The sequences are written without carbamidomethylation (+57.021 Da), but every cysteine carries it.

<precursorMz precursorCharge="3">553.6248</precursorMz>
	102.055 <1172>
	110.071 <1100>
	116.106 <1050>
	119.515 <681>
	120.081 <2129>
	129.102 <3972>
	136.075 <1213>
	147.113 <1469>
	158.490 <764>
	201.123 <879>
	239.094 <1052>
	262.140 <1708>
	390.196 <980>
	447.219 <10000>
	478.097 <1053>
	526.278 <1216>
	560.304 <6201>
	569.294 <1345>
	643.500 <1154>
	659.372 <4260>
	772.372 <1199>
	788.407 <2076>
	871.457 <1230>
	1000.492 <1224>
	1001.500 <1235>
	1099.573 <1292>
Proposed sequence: LGTEK[+114.0429]EVEVIGGADK, probability 99%
PTMs: a diglycine remnant of ubiquitin on K5
Formula: C70H119N19O27
Explained intensity: 71%
Backbone bonds with an ion: 7 of 14
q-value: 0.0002
Source protein: Thymidine kinase, cytosolic (TK1, P04183)
Taxon: Homo sapiens
Measured neutral mass: 1657.853 Da
Matched peaks: immonium E at 102.06 | y1-H2O at 129.10 | y1 at 147.11 | y2 at 262.14 | y4 at 390.20 | y5 at 447.22 | y6 at 560.30 | y7 at 659.37 | y8 at 788.41 | b7 at 871.46 | b8 at 1000.49 | b8 isotope at 1001.50 | b9 at 1099.57

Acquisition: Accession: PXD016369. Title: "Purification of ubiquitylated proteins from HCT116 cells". The sample analysed here came from Homo sapiens. Experimental condition: strain: HCT116; material: cells; health: colon carcinoma; treatment: untreated; dose: 0 M; time: 0 min; extract: di-Gly peptide enrichment of TUBE-captured ubiquitylated proteins. The digestion used trypsin. Spectra were acquired on Q Exactive.